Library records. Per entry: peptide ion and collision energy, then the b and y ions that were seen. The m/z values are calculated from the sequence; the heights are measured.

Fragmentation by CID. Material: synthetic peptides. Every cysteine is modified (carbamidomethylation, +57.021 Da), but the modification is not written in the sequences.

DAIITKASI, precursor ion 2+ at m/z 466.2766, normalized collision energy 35
632.398 [100] (y6),
300.155 [48] (b3),
519.314 [41] (y5),
373.245 [26] (y7^2+),
413.239 [21] (b4),
745.482 [16] (y7),
187.071 [14] (b2),
713.419 [9] (b7),
418.266 [7] (y4),
800.451 [7] (b8),
219.134 [6] (y2),
514.287 [5] (b5),
400.729 [5] (b8^2+),
642.382 [2] (b6),
290.171 [2] (y3),
316.703 [1] (y6^2+),
408.763 [1] (y8^2+),
357.213 [1] (b7^2+),
132.102 [1] (y1),
816.519 [1] (y8),
260.160 [1] (y5^2+),
321.695 [1] (b6^2+)

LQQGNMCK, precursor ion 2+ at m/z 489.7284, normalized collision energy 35
737.307 [100] (y6),
242.150 [37] (b2),
609.248 [29] (y5),
433.186 [14] (y7^2+),
370.208 [10] (b3),
438.184 [6] (y3),
307.143 [6] (y2),
832.344 [4] (b7),
865.365 [3] (y7),
672.313 [3] (b6),
552.227 [3] (y4),
427.230 [2] (b4),
369.157 [2] (y6^2+),
541.273 [2] (b5),
147.113 [2] (y1),
305.128 [1] (y5^2+)

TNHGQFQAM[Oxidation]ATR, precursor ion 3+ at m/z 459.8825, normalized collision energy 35
565.276 [100] (y5),
494.239 [54] (y4),
347.171 [41] (y6^2+),
347.204 [41] (y3),
407.186 [36] (b7^2+),
442.704 [34] (b8^2+),
420.705 [23] (y7^2+),
538.237 [20] (b5),
283.142 [16] (y5^2+),
516.222 [14] (b9^2+),
276.167 [14] (y2),
693.335 [13] (y6),
685.305 [10] (b6),
813.364 [10] (b7),
343.156 [9] (b6^2+),
247.623 [7] (y4^2+),
551.740 [5] (b10^2+),
581.775 [5] (y10^2+),
602.264 [4] (b11^2+),
884.401 [3] (b8),
484.735 [3] (y8^2+),
353.157 [3] (b3),
175.119 [3] (y1),
513.245 [2] (y9^2+),
410.178 [2] (b4),
840.403 [1] (y7),
638.796 [1] (y11^2+),
269.622 [1] (b5^2+),
174.106 [1] (y3^2+),
1102.474 [1] (b10),
177.082 [1] (b3^2+)

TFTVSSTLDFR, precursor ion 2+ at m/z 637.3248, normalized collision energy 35
825.410 [100] (y7),
1025.526 [79] (y9),
738.378 [39] (y6),
322.187 [33] (y2),
924.479 [29] (y8),
437.214 [22] (y3),
249.123 [21] (b2),
651.346 [20] (y5),
550.298 [17] (y4),
350.171 [12] (b3),
952.462 [12] (b9),
449.239 [11] (b4),
513.267 [10] (y9^2+),
536.271 [8] (b5),
837.435 [5] (b8),
623.304 [4] (b6),
724.351 [3] (b7),
586.801 [2] (y10^2+),
1099.531 [2] (b10),
413.209 [1] (y7^2+),
462.743 [1] (y8^2+),
326.177 [1] (y5^2+),
1172.595 [1] (y10)

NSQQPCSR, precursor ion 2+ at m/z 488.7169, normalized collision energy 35
802.315 [100] (b7),
647.293 [91] (y5),
175.119 [89] (y1),
458.199 [74] (b4),
202.082 [63] (b2),
519.234 [58] (y4),
775.352 [49] (y6),
330.141 [41] (b3),
260.121 [30] (y4^2+),
324.150 [25] (y5^2+),
555.252 [18] (b5),
431.695 [17] (y7^2+),
262.151 [8] (y2),
715.283 [2] (b6)

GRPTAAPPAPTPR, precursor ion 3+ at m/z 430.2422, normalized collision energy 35
368.211 [100] (y7^2+),
554.305 [57] (b6),
410.227 [35] (b9^2+),
326.182 [33] (b7^2+),
638.362 [22] (y6),
470.272 [18] (y4),
374.709 [6] (b8^2+),
277.656 [6] (b6^2+),
235.640 [5] (y4^2+),
403.730 [4] (y8^2+),
541.309 [3] (y5),
412.230 [3] (b4),
735.415 [2] (y7),
483.267 [2] (b5),
319.685 [2] (y6^2+),
819.447 [2] (b9),
373.219 [1] (y3),
272.172 [1] (y2),
651.357 [1] (b7),
175.119 [1] (y1),
616.349 [1] (y12^2+),
557.804 [1] (b12^2+),
509.277 [1] (b11^2+),
538.298 [1] (y11^2+),
311.183 [1] (b3),
214.130 [1] (b2),
489.772 [1] (y10^2+),
242.137 [1] (b5^2+),
136.589 [1] (y2^2+),
187.113 [1] (y3^2+),
156.095 [1] (b3^2+),
806.452 [1] (y8),
748.410 [1] (b8),
916.500 [1] (b10),
877.489 [1] (y9)

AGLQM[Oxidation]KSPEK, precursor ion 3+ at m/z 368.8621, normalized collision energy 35
517.244 [100] (b5),
517.271 [100] (y9^2+),
488.760 [94] (y8^2+),
432.218 [19] (y7^2+),
479.737 [14] (b9^2+),
129.066 [13] (b2),
460.240 [8] (y4),
147.113 [6] (y1),
242.150 [6] (b3),
373.208 [5] (y3),
323.173 [4] (b6^2+),
276.155 [3] (y2),
230.624 [2] (y4^2+),
645.339 [2] (b6),
187.108 [2] (y3^2+),
415.215 [2] (b8^2+),
732.371 [2] (b7),
294.671 [1] (y5^2+),
735.371 [1] (y6),
588.335 [1] (y5),
829.424 [1] (b8),
863.429 [1] (y7),
958.466 [1] (b9)